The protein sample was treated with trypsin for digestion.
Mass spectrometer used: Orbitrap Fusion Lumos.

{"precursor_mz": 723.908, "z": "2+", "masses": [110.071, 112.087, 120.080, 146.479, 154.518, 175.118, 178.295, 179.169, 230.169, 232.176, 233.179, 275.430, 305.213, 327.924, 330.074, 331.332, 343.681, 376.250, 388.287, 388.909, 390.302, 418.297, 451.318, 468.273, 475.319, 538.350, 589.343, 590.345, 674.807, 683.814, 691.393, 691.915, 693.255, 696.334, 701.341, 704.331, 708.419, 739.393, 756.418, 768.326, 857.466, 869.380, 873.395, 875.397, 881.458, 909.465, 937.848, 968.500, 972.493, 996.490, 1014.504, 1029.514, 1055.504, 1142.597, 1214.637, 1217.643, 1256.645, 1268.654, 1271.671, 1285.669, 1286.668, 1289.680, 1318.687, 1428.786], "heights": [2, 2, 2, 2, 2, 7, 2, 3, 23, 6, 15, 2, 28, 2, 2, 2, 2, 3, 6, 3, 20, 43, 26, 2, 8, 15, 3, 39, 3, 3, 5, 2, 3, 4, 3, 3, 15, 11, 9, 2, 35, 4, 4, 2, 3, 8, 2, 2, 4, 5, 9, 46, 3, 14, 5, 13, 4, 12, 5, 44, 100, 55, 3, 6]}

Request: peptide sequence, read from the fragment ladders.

The precursor ion at m/z 723.908 carries charge 2+, so its neutral mass is 1445.801 Da.

y ions, from the C-terminus, starting at water plus a proton (19.018):
y1 451.318: +432.300 = K(+304.21)
y2 538.350: +87.032 = S
y ion 756.418: +218.068 = maybe A + M(+15.99), or M + S; order not shown
y ion 857.466: +101.048 = T
y ion 972.493: +115.027 = D
y ion 1029.514: +57.021 = G
Beyond the last y ion, up to the whole peptide (MH+): 417.29 = L/I with the terminal +304.21

Here is the b series, read from the N-terminus and starting from a proton (1.007):
b1 418.297: +417.290 = L/I with the terminal +304.21
b2 475.319: +57.022 = G
b3 590.345: +115.026 = D
b4 691.393: +101.048 = T
b ion 909.465: +218.072 = maybe A + M(+15.99), or M + S; order not shown
b ion 996.490: +87.025 = S
From the last b ion to the whole peptide (MH+, less water): 432.31 = K(+304.21)

These singly charged ions give only part of the sequence: (tmtpro)-LGDT<218.072>SK(tmtpro). L is written for L/I.

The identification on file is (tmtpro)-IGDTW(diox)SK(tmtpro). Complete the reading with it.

- W(diox): calculated 218.069, observed 218.072
The peptide's calculated mass is 1445.801 Da.

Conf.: fairly confident, 90%
Peak annotations: 1029.514 y6, 418.297 b1, 590.345 b3, 857.466 y4, 305.213 tag ion, 451.318 y1, 390.302 a1, 538.350 y2, 739.393 y3-NH3, 756.418 y3, 909.465 b5, 475.319 b2, 996.490 b6, 691.393 b4, 972.493 y5, 968.500 a6